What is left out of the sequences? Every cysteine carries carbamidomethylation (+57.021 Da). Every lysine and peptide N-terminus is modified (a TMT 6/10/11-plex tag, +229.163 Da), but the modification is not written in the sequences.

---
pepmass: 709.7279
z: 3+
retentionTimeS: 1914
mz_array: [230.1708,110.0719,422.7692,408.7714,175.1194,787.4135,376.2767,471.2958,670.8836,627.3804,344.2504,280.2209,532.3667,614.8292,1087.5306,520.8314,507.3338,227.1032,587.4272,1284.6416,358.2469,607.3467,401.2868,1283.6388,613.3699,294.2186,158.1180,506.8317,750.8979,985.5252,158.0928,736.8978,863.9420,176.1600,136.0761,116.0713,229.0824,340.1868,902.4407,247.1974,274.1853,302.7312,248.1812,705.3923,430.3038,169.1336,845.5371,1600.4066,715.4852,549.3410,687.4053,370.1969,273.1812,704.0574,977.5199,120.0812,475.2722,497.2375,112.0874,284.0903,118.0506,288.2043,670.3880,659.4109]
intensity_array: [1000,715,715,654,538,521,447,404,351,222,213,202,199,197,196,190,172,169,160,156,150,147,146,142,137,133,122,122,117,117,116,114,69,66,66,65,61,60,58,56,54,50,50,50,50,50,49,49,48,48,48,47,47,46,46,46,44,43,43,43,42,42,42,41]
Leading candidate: KQEPVGQDCPELLR [99%]
Modifications: only the fixed ones
Formula: C86[13C]8H157N23[15N]2O28S
Precursor mass error: +2.8 ppm
Cleavages seen: 12 of 13
Taxon: Mus musculus
Observed mass: 2126.162 Da
Residues the ladder does not order: P10-E11
Peak annotations: cleaved tag (230.1708), b3++ (422.7692), y1 (175.1194), y6 (787.4135), b4++ (471.2958), b8++ (670.8836), y5 (627.3804), y9 (1087.5306), b5++ (520.8314), internal EP (227.1032), b1 (587.4272), y11 isotope (1284.6416), b2++ (358.2469), y3 (401.2868), y11 (1283.6388), b7++ (613.3699), b1++ (294.2186), b9++ (750.8979), y1-NH3 (158.0928), b11++ (863.9420), internal PEL (340.1868), y7 (902.4407), b2 (715.4852), b6++ (549.3410), prec-NH3+++ (704.0574), internal PVGQD (497.2375), immonium R-NH3 (112.0874), y2 (288.2043)

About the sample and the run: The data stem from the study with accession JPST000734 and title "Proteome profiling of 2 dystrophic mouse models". The biological source of the sample is Mus musculus. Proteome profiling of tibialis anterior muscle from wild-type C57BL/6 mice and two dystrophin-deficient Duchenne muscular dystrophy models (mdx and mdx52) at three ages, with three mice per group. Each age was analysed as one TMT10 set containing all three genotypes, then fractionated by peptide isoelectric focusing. Sample conditions: strain: C57BL/6 background; material: tibialis anterior muscle; health: mixed: healthy and Duchenne muscular dystrophy models; time: 80 weeks of age; multiplexed genotypes: wild type, mdx, mdx52 (3 mice each); fraction: IEF fraction 61. Protein cleavage by trypsin. Mass spectrometer: Q Exactive. Fragmentation method: HCD.